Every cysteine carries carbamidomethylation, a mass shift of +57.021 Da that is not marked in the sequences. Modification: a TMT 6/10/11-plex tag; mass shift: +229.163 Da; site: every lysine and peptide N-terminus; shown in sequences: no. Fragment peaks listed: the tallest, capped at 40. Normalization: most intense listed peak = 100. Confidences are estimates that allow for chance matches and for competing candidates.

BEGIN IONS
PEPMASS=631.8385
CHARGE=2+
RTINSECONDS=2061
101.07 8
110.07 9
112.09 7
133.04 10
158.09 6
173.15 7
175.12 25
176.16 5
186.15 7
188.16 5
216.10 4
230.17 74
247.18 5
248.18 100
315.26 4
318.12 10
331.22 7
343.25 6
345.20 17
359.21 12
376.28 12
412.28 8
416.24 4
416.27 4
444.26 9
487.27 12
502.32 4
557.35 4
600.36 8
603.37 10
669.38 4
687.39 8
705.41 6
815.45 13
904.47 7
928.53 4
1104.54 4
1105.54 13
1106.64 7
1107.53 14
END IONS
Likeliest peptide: EQLSQICR (very strong, 99%)
Modifications: only the fixed ones
Molecular formula: C49[13C]4H92N15[15N]O17S
Backbone bonds with an ion: 7 of 7
Source protein: Complement C3 (LOC100709003, A0A1D8V6Y7)
Taxon: Oreochromis niloticus
Neutral mass: 1261.662 Da
Marked peaks:
mz,ion
175.12,y1 +R
904.47,y7
359.21,b1 +E
487.27,b2 +Q
600.36,b3 +L
687.39,b4 +S
815.45,b5 +Q
928.53,b6 +I
158.09,y1-NH3
318.12,y2-NH3
669.38,b4-H2O
331.22,a1
101.07,immonium Q
112.09,immonium R-NH3
133.04,immonium C(cam)
230.17,cleaved tag

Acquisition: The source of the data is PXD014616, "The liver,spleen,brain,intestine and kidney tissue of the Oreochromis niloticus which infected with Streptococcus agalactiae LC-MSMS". Sample: Oreochromis niloticus niloticus. Recorded for this sample: fraction: 10. The protein sample was treated with trypsin for digestion. The spectra come from Q Exactive, and fragmentation was by HCD.